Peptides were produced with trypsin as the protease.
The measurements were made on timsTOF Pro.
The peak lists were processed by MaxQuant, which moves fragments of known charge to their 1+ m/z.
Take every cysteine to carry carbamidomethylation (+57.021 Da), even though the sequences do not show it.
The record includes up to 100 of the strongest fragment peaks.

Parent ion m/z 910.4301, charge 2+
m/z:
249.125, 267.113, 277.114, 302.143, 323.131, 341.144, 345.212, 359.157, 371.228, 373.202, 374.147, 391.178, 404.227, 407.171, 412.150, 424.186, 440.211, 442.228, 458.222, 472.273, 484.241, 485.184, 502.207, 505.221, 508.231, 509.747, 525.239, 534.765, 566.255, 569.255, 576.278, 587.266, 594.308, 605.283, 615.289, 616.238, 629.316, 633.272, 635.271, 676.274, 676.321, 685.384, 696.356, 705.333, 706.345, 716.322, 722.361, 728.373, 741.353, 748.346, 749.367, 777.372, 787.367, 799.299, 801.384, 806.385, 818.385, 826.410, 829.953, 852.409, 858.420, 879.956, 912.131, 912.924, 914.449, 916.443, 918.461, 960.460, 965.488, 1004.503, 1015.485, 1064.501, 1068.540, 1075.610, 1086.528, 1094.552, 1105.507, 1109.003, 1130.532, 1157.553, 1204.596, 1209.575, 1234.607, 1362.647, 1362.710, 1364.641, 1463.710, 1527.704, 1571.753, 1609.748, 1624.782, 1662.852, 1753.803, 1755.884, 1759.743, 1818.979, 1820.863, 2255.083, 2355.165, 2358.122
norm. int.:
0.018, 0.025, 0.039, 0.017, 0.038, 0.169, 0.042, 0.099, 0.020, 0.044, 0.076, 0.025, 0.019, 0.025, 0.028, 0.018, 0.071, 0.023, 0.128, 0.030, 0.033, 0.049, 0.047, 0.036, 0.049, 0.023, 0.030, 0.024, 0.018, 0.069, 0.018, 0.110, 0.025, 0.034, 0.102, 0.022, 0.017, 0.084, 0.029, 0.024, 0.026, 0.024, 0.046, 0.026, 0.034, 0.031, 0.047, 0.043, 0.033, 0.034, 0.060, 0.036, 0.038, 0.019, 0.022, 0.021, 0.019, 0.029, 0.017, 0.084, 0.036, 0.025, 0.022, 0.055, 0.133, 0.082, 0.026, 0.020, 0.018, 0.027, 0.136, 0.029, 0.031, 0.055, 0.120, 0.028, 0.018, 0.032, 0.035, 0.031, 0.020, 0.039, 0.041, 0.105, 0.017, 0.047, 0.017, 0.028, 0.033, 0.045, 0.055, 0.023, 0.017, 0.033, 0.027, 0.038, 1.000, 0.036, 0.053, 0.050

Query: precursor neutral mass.
That works out to 1818.846 Da: (m/z − 1.00728) × 2.

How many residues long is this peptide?
Its length is 16 residues.

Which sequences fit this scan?
ETQVEFATGEILQMSH
Match confidence: 99%
Competing matches: none close

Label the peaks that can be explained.
341.144 [b(3)-H2O]; 359.157 [b(3)]; 374.147 [y(3)]; 440.211 [b(4)-H2O]; 458.222 [b(4)]; 485.184 [y(4)-NH3]; 502.207 [y(4)]; 534.765 [y(10)-H2O++]; 569.255 [b(5)-H2O]; 587.266 [b(5)]; 615.289 [y(5)]; 716.322 [b(6)-H2O]; 722.361 [y(13)-H2O++]; 728.373 [y(6)]; 787.367 [b(7)-H2O]; 914.449 [y(8)]; 1015.485 [y(9)]; 1086.528 [y(10)]; 1362.647 [y(12)]; 1571.753 [y(14)-H2O]

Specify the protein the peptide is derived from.
Hemicentin-1 (HMCN1, Q96RW7), residues 4958 to 4973.